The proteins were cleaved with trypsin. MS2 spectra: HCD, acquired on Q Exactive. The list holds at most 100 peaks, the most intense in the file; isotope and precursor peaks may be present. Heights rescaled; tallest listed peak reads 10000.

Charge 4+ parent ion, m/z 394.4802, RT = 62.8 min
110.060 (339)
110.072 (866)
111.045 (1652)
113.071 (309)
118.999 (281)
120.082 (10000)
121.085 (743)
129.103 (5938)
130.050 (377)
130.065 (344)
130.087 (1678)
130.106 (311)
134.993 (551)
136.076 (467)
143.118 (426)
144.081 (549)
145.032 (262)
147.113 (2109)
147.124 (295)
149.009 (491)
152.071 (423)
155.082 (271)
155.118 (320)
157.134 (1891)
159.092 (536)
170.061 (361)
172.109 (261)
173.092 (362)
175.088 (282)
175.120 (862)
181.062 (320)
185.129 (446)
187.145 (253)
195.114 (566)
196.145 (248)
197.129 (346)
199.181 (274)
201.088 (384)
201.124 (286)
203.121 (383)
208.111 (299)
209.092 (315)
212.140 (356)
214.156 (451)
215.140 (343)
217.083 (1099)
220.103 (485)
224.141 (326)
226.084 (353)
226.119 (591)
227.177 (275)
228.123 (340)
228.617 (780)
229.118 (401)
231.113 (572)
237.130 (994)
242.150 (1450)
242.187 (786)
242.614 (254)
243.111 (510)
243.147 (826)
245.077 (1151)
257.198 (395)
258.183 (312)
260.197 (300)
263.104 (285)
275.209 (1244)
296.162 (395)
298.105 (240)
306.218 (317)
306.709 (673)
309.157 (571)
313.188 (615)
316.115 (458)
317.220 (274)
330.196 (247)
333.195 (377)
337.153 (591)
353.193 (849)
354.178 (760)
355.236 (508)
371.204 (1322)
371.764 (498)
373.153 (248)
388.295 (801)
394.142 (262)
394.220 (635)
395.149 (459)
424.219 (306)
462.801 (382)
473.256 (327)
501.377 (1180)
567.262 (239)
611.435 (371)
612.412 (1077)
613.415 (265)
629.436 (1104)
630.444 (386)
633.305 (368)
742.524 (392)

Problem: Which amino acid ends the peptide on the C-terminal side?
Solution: Lysine, symbol K.

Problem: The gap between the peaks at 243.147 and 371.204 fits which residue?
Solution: gap=128.057; residue=glutamine (Q); residue mass=128.059

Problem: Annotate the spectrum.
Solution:
113.071	b2-H2O 2+
120.082	immonium F
121.085	immonium F M+1
129.103	y1-H2O
130.087	y1-NH3
147.113	y1
226.119	b2-NH3
243.147	b2
257.198	y2-H2O
258.183	y2-NH3
275.209	y2
298.105	internal DEA-H2O
306.709	y5-NH3 2+
313.188	internal AIQ
316.115	internal DEA
353.193	b3-H2O
354.178	b3-NH3
355.236	internal IQL
371.204	b3
371.764	y6 2+
388.295	y3
462.801	y8-H2O 2+
501.377	y4
612.412	y5-NH3
613.415	y5-NH3 M+1
629.436	y5
630.444	y5 M+1
633.305	b5
742.524	y6

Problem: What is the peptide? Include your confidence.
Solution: KNQFDEAIQLLKK
ID confidence: 99%

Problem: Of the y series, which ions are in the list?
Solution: y1, y2, y3, y4, y5 and y6.

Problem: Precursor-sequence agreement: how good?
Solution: The theoretical m/z is 394.4780, which gives an error of +5.6 ppm.

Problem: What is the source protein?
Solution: Uncharacterized protein (KsCSTR_19790, Q1Q2M4, Kuenenia stuttgartiensis), residues 196 to 208.

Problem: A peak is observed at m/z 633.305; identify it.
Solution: m/z 633.305 is identified as b5, representing the first 5 residues (KNQFD), charge 1+.